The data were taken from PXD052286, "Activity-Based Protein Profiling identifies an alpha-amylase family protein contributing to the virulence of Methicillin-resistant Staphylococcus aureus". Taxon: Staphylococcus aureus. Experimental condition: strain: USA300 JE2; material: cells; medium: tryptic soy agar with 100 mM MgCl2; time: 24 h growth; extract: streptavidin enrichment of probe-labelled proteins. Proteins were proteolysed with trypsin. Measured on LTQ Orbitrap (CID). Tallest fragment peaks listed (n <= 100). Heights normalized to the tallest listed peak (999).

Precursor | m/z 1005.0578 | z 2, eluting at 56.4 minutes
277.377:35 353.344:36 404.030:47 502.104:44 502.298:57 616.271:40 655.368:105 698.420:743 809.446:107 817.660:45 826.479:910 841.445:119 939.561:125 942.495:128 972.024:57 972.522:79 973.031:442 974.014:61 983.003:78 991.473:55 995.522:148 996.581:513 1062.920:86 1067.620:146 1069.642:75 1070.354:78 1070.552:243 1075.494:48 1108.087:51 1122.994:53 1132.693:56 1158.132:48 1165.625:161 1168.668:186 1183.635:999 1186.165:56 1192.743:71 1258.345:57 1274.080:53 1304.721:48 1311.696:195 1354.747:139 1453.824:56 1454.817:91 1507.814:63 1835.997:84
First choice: DIDLVVWTAGIQPVEVVR (prob. 99%)
Mods: none
Calculated mass: 2008.0993 Da
Error: +0.9 ppm
Matched intensity: 74%
Bond coverage: 9 of 17
Neutral mass: 2008.101 Da
Stretches of unproven order: D1-V5, P13-V14, E15-R18
Marked peaks: y4 502.298 | b6 655.368 | y6 698.420 | y7-17 809.446 | y7 826.479 | b7 841.445 | y8 939.561 | b8 942.495 | b9-18 995.522 | y9 996.581 | y10 1067.620 | b10 1070.552 | b11-18 1165.625 | y11 1168.668 | b11 1183.635 | b12 1311.696 | y12 1354.747 | y13 1453.824 | y13 13C 1454.817 | b14 1507.814